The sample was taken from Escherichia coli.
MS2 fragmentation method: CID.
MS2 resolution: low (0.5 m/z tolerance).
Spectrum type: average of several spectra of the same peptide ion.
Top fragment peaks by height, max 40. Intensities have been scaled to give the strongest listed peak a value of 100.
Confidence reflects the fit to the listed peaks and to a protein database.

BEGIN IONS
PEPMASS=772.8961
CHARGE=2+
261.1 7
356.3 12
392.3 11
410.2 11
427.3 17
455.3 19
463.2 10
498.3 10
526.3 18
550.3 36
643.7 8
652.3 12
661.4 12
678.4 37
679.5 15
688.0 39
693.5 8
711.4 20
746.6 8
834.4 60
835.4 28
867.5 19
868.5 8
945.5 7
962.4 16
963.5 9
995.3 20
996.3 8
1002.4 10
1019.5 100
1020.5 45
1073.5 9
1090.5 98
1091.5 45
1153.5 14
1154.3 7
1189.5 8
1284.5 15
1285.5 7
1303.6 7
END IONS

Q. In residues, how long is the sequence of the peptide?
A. 17 residues in total.

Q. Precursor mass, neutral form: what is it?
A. It is 1543.778 Da, since (m/z − 1.00728) × 2 gives that value.

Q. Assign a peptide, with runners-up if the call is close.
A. AVAGGVAGQGVQSAMNK
Chance of being right: 0.99

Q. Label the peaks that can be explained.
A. 261.1 is y2; 392.3 is y3; 463.2 is y4; 550.3 is y5; 678.4 is y6; 834.4 is y8; 962.4 is y9; 1019.5 is y10; 1090.5 is y11; 1189.5 is y12; 1303.6 is y14; 652.3 is y14^2+; 688.0 is y15^2+; 356.3 is b5; 455.3 is b6; 526.3 is b7; 711.4 is b9; 867.5 is b11; 1153.5 is b14; 1284.5 is b15; 661.4 is y6-NH3; 945.5 is y9-NH3; 1002.4 is y10-NH3; 1073.5 is y11-NH3; 427.3 is a6; 498.3 is a7; 679.5 is y6 iso1; 835.4 is y8 iso1; 868.5 is b11 iso1; 963.5 is y9 iso1; 1020.5 is y10 iso1; 1091.5 is y11 iso1; 1154.3 is b14 iso1; 1285.5 is b15 iso1

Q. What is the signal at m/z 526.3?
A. m/z 526.3: b7, the first 7 residues (AVAGGVA), charge 1+.

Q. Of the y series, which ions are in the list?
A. y2, y3, y4, y5, y6, y8, y9, y10, y11, y12, y14 and y15.